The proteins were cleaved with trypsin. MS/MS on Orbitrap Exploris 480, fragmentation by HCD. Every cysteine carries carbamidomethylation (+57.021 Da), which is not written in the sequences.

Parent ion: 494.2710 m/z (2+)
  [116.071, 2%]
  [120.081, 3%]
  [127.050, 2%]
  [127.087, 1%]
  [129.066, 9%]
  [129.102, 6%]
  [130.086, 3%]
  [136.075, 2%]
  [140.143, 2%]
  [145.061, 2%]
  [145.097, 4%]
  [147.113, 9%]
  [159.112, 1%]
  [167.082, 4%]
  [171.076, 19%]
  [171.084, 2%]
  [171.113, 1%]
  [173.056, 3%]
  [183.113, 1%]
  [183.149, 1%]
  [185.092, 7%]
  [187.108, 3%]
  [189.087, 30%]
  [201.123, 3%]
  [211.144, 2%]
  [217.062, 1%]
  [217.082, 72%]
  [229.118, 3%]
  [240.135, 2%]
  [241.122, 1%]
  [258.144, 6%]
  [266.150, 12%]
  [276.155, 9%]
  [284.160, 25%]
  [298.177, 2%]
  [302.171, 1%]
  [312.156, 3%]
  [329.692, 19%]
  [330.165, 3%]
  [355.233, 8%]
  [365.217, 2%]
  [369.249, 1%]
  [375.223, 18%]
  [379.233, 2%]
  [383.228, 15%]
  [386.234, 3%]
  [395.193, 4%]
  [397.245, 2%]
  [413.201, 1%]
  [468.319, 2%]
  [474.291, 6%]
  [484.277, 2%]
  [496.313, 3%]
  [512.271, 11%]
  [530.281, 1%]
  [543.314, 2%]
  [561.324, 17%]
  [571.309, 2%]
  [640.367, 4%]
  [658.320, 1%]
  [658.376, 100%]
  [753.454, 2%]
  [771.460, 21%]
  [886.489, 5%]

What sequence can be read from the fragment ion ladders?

In neutral form, the 2+ precursor at m/z 494.2710 has a mass of 986.527 Da.

y series read C-terminus first; origin at water plus a proton (19.018):
y1 147.113: +128.095 = K
y2 276.155: +129.042 = E
y3 375.223: +99.068 = V
y4 474.291: +99.068 = V
y5 561.324: +87.033 = S
y6 658.376: +97.052 = P
y7 771.460: +113.084 = L/I
y8 886.489: +115.029 = D
MH+ minus the last y ion: 101.05 = T

Beginning at a proton (1.007), read the b ions from the N-terminus:
b2 217.082: +216.075 = perhaps D + T, or E + S (order unknown)
b3 330.165: +113.083 = L/I

This spectrum was matched to TDLPSVVEK, which has a computed mass of 986.528 Da. Telling L from I takes more than these masses.

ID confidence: secure, 99%
Annotation:
y6+ 658.376
b2+ 217.082
a2+ 189.087
internal PSV 284.160
y7+ 771.460
y6++ 329.692
y3+ 375.223
y5+ 561.324
internal PSVV 383.228
internal PSV-H2O 266.150
internal PSVVE 512.271
y1+ 147.113
y2+ 276.155
internal PS 185.092
y1-H2O+ 129.102
y4+ 474.291
y2-H2O+ 258.144
y8+ 886.489
y6-H2O+ 640.367
internal PS-H2O 167.082
y1-NH3+ 130.086
b3+ 330.165
y7++ 386.234
b3-H2O+ 312.156
internal DL 229.118
internal SV 187.108
internal DL-CO 201.123
internal LP 211.144
y7-H2O+ 753.454
internal LPSV 397.245
internal LPS 298.177
y5-H2O+ 543.314
internal DLPS 413.201
a3+ 302.171
internal LP-CO 183.149
internal SV-CO 159.112